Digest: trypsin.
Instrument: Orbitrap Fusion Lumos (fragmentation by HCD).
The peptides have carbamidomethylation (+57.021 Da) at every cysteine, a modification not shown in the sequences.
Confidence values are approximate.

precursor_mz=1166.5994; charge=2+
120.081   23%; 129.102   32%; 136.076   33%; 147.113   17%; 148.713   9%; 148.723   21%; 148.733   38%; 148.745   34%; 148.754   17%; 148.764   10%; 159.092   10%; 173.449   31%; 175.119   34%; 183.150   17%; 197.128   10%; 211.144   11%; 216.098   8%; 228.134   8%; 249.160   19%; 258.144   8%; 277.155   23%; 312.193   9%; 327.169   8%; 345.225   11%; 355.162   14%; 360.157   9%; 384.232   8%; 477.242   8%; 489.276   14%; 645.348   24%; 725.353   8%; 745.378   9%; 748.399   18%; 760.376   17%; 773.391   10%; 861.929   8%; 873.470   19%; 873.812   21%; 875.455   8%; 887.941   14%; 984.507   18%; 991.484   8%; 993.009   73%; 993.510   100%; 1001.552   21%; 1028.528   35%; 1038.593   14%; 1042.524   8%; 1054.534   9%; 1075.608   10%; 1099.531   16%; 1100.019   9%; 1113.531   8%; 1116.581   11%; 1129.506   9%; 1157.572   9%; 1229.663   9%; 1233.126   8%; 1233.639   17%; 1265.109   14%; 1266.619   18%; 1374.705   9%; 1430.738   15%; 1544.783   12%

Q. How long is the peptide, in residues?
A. 21 amino acid residues.

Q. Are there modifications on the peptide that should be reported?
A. No reportable modification.

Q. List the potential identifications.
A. LYAPITENGGSIDKIDNWGLR (0.99)

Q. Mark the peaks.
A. 175.119: y1, 345.225: y3, 645.348: y5, 760.376: y6, 1001.552: y8, 1116.581: y9, 1229.663: y10, 1430.738: y13, 1544.783: y14, 887.941: y16^2, 993.009: y18^2, 1028.528: y19^2, 277.155: b2, 249.160: a2, 258.144: GSI internal, 312.193: PIT internal, 136.076: immonium Y, 159.092: immonium W, 993.510: y18^2 M+1

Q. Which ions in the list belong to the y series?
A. y1, y3, y5, y6, y8, y9, y10, y13, y14, y16, y18 and y19.

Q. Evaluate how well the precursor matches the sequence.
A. The m/z calculates to 1166.6002, so the error is -0.7 ppm.

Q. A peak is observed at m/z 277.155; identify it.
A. The signal at m/z 277.155 corresponds to b2, namely the first 2 residues (LY), charge 1+.